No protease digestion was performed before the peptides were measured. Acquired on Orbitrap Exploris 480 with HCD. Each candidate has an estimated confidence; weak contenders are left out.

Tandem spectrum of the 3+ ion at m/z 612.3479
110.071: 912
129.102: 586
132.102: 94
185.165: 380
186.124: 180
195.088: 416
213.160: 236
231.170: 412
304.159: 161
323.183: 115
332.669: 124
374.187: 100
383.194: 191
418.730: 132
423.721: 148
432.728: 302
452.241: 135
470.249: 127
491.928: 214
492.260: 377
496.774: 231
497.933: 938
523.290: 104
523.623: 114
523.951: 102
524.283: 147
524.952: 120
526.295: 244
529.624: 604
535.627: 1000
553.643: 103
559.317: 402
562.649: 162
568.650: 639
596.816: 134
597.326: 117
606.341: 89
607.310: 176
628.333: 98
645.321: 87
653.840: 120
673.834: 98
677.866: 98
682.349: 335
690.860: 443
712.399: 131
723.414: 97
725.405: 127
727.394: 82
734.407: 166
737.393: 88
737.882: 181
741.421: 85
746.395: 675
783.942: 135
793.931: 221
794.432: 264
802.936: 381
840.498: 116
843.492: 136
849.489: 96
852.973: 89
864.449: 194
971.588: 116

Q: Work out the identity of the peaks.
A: 110.071 is immonium H | 132.102 is y1 | 186.124 is internal GK | 195.088 is b2 | 213.160 is y2-H2O | 231.170 is y2 | 304.159 is b5^2 | 323.183 is b3 | 332.669 is b6^2 | 374.187 is b7-H2O^2 | 383.194 is b7^2 | 423.721 is b8-H2O^2 | 432.728 is b8^2 | 452.241 is b4-H2O | 470.249 is b4 | 496.774 is b9^2 | 523.290 is b10-H2O^2 | 596.816 is b11^2 | 606.341 is prec-H2O^3 | 607.310 is b5 | 645.321 is b12-NH3^2 | 653.840 is b12^2 | 673.834 is b13-NH3^2 | 682.349 is b13^2 | 737.393 is b14-H2O^2 | 737.882 is b14-NH3^2 | 746.395 is b14^2 | 793.931 is b15-H2O^2 | 794.432 is b15-H2O^2 13C | 802.936 is b15^2 | 843.492 is y8 | 849.489 is y16^2 | 864.449 is b8 | 971.588 is y9

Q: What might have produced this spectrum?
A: HGKFHGTVKAENGKLVI
Confidence: near certain, 99%

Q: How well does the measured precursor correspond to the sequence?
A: Compared with the calculated m/z (612.3477), the error amounts to +0.3 ppm.

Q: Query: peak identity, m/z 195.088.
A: For m/z 195.088, the assignment is b2: the first 2 residues (HG), charge 1+.

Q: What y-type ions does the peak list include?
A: y1, y2, y8, y9 and y16.